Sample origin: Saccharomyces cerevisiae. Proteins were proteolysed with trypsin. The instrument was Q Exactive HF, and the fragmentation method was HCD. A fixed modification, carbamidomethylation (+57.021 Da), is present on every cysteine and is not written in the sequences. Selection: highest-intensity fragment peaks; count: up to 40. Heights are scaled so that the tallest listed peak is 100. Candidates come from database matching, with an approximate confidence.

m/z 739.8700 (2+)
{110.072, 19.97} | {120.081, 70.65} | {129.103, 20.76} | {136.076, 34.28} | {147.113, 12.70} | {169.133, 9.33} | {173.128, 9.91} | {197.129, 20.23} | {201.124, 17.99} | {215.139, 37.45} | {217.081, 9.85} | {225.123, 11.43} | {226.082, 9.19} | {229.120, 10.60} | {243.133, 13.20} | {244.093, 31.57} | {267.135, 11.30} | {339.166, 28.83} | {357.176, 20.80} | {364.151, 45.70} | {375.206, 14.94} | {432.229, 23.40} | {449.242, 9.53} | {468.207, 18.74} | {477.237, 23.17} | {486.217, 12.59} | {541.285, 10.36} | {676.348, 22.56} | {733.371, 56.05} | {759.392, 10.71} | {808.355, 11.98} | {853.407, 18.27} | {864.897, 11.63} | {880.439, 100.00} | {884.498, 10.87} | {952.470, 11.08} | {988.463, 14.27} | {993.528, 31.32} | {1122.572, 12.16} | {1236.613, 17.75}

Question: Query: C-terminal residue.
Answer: Lysine [K].

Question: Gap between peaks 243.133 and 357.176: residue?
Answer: Measured gap 114.043 versus residue mass 114.043: a match to asparagine (N).

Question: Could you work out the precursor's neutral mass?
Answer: 1477.725 Da, found by subtracting 1.00728 from the m/z and multiplying the difference by 2.

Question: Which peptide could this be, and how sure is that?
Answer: ELNEIFGPFGPMK, probability 99%

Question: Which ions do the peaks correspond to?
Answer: y1 at 147.11, y3 at 375.21, y4 at 432.23, y6 at 676.35, y7 at 733.37, y8 at 880.44, y9 at 993.53, y10 at 1122.57, y11 at 1236.61, b2 at 243.13, b3 at 357.18, b4 at 486.22, y1-H2O at 129.10, b2-H2O at 225.12, b3-H2O at 339.17, b4-H2O at 468.21, a2 at 215.14, internal NE-H2O at 226.08, internal NE at 244.09, Imm-F at 120.08

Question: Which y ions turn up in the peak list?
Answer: y1, y3, y4, y6, y7, y8, y9, y10 and y11.